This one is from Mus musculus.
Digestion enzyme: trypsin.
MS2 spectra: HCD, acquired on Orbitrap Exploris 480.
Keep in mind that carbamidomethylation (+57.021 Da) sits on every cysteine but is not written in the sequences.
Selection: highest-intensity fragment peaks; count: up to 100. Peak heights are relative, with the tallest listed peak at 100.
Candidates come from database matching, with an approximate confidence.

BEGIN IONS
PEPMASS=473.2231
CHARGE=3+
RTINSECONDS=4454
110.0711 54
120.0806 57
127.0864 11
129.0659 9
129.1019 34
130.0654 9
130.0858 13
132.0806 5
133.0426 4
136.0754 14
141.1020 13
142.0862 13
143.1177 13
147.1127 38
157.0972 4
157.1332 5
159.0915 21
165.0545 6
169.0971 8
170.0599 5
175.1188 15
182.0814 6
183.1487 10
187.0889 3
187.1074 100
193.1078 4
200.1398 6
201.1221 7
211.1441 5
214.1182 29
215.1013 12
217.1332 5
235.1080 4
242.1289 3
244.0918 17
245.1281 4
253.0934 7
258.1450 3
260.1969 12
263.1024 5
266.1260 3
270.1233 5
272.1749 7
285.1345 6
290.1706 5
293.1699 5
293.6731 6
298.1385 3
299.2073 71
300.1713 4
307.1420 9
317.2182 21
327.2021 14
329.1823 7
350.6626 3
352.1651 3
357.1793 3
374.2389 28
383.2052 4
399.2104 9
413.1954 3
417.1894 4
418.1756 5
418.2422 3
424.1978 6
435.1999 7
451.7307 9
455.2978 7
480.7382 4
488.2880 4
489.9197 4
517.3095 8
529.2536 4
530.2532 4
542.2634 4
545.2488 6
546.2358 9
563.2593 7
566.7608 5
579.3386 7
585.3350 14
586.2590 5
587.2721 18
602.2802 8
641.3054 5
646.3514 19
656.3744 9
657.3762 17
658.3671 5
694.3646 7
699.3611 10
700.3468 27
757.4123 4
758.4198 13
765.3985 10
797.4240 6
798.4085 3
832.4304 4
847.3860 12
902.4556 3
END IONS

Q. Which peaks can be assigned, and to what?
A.
  110.0711 immonium H
  120.0806 immonium F
  129.1019 y1-H2O
  130.0858 y1-NH3
  133.0426 immonium C(cam)
  147.1127 y1
  187.1074 a2
  215.1013 b2
  244.0918 internal AGD
  258.1450 a3
  307.1420 y2
  350.6626 y5++
  417.1894 y3-H2O
  418.1756 y3-NH3
  424.1978 y6++
  435.1999 y3
  480.7382 y7++
  545.2488 y4-H2O
  546.2358 y4-NH3
  563.2593 y4
  566.7608 y9++
  602.2802 y10++
  847.3860 y6

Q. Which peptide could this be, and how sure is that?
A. DVAGDIFHQQCK (confidence 99%)

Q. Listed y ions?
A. y1, y2, y3, y4, y5, y6, y7, y9 and y10.

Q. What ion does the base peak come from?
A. m/z 187.1074 is a2: the first 2 residues (DV), charge 1+, minus CO.

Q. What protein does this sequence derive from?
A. Glucose-6-phosphate 1-dehydrogenase X (G6pdx, Q00612), residues 375 to 386.

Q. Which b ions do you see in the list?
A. b2.